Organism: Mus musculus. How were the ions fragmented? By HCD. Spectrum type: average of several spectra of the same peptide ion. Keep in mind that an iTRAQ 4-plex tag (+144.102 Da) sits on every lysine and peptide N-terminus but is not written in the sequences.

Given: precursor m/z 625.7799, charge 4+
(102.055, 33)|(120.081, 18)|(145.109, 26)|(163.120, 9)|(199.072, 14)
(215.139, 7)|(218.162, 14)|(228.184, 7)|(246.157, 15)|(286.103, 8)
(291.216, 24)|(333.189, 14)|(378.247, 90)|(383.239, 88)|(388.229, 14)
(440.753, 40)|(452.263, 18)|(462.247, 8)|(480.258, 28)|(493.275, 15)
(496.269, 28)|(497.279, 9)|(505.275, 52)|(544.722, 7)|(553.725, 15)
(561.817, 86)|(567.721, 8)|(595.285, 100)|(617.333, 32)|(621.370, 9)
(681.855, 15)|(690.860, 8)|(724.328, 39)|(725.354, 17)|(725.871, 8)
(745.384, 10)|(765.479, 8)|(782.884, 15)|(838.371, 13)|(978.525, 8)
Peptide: TSFDENDS[+79.9663]EELEDKDSK
Certainty: 99%
Mods: phosphorylation on S8
Formula: C92[13C]9H159N23[15N]3O45P
Monoisotopic mass: 2499.0903 Da
Bond coverage: 14 of 16
Taxon: Mus musculus
Annotation: b4 = 595.29; y2 = 378.25; y4(2+) = 383.24; y7(2+) = 561.82; y6(2+) = 505.28; y5(2+) = 440.75; b5 = 724.33; imm(E) = 102.06; y8-H2O(2+) = 617.33; b3 = 480.26; y6-H2O(2+) = 496.27; tag ion = 145.11; y1 = 291.22; a3 = 452.26; imm(F) = 120.08; y11-H3PO4(2+) = 782.88; y9-H2O(2+) = 681.86; b1 = 246.16; y3 = 493.28; internal-DK = 388.23; b2 = 333.19; a1 = 218.16; b6 = 838.37; y4 = 765.48; b3-H2O = 462.25; y9(2+) = 690.86